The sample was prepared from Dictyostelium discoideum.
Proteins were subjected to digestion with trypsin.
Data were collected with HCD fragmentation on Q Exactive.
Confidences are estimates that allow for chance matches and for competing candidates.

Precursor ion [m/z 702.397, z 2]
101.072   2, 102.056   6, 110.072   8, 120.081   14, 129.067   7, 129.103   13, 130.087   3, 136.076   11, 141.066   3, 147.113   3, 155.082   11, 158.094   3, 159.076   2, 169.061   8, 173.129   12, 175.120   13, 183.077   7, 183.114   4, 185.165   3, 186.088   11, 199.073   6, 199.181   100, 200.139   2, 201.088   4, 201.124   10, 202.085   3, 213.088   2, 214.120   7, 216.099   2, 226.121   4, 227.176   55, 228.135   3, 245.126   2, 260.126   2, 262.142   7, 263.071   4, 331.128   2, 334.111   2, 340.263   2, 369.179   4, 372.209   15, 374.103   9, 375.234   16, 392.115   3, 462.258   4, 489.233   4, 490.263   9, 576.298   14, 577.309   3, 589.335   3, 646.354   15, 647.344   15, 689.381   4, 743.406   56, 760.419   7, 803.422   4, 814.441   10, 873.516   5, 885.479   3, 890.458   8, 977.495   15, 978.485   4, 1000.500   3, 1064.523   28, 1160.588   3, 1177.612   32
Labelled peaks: [(147.113, "y1"), (262.142, "y2"), (462.258, "y4"), (576.298, "y5"), (689.381, "y6"), (803.422, "y7"), (890.458, "y8"), (977.495, "y9"), (1064.523, "y10"), (1177.612, "y11"), (227.176, "b2"), (340.263, "b3"), (129.103, "y1-H2O"), (130.087, "y1-NH3"), (1160.588, "y11-NH3"), (199.181, "a2"), (173.129, "int(LS-CO)"), (183.114, "int(LS-H2O)"), (200.139, "int(NI-CO)"), (201.124, "int(LS)"), (202.085, "int(SN)"), (228.135, "int(NI)")]
Ranking: {"IILSSSNINSLDK": "99%"}
Modified residues: none; Chemical formula: C60H106N16O22; Calculated monoisotopic mass: 1402.7668 Da; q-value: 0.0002